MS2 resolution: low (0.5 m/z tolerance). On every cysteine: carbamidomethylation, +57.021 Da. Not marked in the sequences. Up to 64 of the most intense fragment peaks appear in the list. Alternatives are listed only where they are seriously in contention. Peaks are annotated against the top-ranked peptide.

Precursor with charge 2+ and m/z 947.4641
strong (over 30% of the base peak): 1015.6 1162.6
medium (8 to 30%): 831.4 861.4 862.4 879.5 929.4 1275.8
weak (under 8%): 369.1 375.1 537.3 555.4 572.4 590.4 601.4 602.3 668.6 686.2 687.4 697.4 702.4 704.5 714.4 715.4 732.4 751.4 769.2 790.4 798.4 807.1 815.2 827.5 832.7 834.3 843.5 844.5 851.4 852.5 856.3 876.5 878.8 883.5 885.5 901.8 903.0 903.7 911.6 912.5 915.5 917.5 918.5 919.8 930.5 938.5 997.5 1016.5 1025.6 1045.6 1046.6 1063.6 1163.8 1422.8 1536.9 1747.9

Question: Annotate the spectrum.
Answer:
y10: 1015.6
y11: 1162.6
y8: 831.4
b8: 879.5
b8-18: 861.4
y12: 1275.8
b7: 732.4
b10: 1063.6
y10+i: 1016.5
y16^2: 876.5
y9: 918.5
b17: 1747.9
parent-18^2: 938.5
b6-17: 602.3
b10-18: 1045.6
b7-18: 714.4
y17-18^2: 903.0
y14: 1536.9
y13: 1422.8
a8: 851.4
y10-18: 997.5
y5: 590.4
y11+i: 1163.8
y5-18: 572.4

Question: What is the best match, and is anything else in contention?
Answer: AASQNM[Oxidation]IFPSPGSCAVLK [99%]

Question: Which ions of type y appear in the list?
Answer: y5, y8, y9, y10, y11, y12, y13, y14 and y16.

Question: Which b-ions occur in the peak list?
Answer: b7, b8, b10 and b17.

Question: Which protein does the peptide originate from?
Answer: E3 ubiquitin-protein ligase MYCBP2 (MYCBP2, O75592), residues 3177 to 3194.